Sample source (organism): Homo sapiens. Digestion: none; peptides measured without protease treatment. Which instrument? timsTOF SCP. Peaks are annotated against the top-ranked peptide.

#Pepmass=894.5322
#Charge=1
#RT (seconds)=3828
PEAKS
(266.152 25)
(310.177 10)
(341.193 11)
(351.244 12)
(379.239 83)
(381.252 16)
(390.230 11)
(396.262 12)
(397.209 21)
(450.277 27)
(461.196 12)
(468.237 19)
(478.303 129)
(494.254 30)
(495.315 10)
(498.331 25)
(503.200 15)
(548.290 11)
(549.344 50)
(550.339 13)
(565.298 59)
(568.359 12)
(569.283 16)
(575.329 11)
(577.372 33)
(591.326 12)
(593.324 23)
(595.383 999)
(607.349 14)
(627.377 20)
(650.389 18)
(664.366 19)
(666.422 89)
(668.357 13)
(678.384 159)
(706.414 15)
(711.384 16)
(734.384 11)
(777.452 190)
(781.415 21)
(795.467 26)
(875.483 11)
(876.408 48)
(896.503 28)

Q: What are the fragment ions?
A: 266.152 int APP | 379.239 int LAPP | 381.252 int PALV | 397.209 b4 | 478.303 int PPALV | 498.331 y5 | 565.298 b6 | 595.383 y6 | 650.389 a7 | 666.422 y7 | 678.384 b7 | 777.452 b8

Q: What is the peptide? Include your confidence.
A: DLAPPALVV - confident, 99%

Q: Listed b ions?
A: b4, b6, b7 and b8.